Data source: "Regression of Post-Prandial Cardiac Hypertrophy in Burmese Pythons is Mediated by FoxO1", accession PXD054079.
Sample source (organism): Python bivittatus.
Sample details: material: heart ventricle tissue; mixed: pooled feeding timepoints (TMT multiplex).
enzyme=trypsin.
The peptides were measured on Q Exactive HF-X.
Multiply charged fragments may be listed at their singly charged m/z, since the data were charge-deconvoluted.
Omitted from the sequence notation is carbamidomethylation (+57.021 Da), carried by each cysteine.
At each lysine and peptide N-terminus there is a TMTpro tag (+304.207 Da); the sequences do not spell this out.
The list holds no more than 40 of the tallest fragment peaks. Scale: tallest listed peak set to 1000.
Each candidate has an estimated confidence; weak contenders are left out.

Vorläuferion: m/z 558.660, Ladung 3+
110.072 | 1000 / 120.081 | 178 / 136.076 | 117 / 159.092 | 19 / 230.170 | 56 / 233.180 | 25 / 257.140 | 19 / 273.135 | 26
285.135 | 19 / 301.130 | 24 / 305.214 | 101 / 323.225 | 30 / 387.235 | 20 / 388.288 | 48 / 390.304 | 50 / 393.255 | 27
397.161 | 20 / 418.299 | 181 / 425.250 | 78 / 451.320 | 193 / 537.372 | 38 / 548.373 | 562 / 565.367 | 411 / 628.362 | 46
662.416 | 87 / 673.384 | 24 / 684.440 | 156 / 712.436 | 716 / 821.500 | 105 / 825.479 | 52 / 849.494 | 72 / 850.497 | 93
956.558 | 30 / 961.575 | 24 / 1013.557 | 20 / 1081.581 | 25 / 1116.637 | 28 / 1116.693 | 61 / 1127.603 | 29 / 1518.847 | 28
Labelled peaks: y1 at 451.320; y2 at 548.373; y3 at 662.416; y4 at 825.479; b1 at 418.299; b2 at 565.367; b3 at 712.436; b4 at 849.494; b4^2 at 425.250; a1 at 390.304; a2 at 537.372; a3 at 684.440; a4 at 821.500; internal FH-CO at 257.140; internal HY-CO at 273.135; internal FH at 285.135; internal HY at 301.130; immonium H at 110.072; immonium F at 120.081; immonium Y at 136.076; intact tag at 305.214
Suggested sequence: LFFHYNPK
Match probability: 0.99
Mods: only the fixed ones
Chemical formula: C70[13C]14H122N14[15N]4O17
Backbone bonds with an ion: 7 of 7
Taxon: Python bivittatus
Neutral mass: 1672.958 Da
Residues whose order the peaks leave open: none